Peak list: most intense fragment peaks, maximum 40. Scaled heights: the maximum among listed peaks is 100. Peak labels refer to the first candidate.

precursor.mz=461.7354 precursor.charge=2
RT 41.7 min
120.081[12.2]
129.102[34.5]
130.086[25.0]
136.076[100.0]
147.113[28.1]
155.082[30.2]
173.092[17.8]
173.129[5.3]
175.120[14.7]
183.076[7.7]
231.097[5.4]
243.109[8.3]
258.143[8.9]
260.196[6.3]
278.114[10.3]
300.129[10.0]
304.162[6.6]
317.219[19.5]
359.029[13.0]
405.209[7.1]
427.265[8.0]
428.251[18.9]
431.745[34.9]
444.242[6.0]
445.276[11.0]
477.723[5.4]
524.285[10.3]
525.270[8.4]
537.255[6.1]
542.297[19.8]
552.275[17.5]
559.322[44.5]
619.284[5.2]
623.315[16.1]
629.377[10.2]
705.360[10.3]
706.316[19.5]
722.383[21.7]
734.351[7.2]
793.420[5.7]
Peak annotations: y1-H2O = 129.102; y1-NH3 = 130.086; imm. Y = 136.076; y1 = 147.113; a2 = 173.092; b2-H2O = 183.076; NQ internal = 243.109; y2 = 260.196; YN internal = 278.114; NQG internal = 300.129; y3 = 317.219; y4-H2O = 427.265; y4-NH3 = 428.251; y4 = 445.276; y5-NH3 = 542.297; y5 = 559.322; y6-NH3 = 705.360; y6 = 722.383; y7 = 793.420
Peptide call: EAYNQGLK (very high, 99%)
PTMs: none
Elemental formula: C40H63N11O14
Error: +0.7 ppm
Intensity explained: 62%
Bonds covered: 7 of 7
Precursor neutral mass: 921.456 Da

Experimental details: The sample analysed here came from Homo sapiens. Sample conditions: strain: HEK293T; material: cells; genotype: 3x-FLAG-viperin overexpression; treatment: anti-FLAG pull-down; extract: anti-FLAG immunoprecipitation. Protein digestion was performed with trypsin. The instrument was Orbitrap Fusion, and the fragmentation method was HCD.